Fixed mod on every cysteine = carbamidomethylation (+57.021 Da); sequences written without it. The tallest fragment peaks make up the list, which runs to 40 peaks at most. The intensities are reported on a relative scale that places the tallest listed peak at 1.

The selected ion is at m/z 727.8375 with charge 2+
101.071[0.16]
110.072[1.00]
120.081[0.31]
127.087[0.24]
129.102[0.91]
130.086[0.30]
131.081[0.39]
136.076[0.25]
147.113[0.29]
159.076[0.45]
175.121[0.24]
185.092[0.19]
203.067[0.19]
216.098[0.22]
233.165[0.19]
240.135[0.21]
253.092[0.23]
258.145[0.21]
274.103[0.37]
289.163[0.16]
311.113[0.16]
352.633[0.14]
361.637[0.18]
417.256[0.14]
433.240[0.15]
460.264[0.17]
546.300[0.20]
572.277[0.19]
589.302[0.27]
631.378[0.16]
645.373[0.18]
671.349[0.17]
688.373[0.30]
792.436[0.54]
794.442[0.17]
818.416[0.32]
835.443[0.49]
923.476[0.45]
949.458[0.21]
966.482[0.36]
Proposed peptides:
- SADSQMFVEK(+43.01)NR: 85%
Modifications: carbamylation on K10
Elemental formula: C59H95N19O22S
Calculated mass: 1453.6620 Da
Precursor error: -1.1 ppm
Protein: Formin-binding protein 1-like (DPMN_154553, A0A9D4FR11)
Location: 260-271
Order taken from the database: S1-A2, S4-Q5
Matched peaks: immonium Q (101.071), immonium F (120.081), a2 (131.081), b2 (159.076), y1 (175.121), b3 (274.103), y2 (289.163), y3 (460.264), y4-NH3 (572.277), y4 (589.302), y5-NH3 (671.349), y5 (688.373), y6-NH3 (818.416), y6 (835.443), y7-NH3 (949.458), y7 (966.482)

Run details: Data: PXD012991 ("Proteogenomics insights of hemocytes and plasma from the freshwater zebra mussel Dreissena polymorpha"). Taxon: Dreissena polymorpha. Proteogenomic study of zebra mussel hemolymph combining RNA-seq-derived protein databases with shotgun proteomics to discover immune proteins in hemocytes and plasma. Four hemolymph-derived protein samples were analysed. The proteins had been digested by trypsin. Acquisition was done on Q Exactive.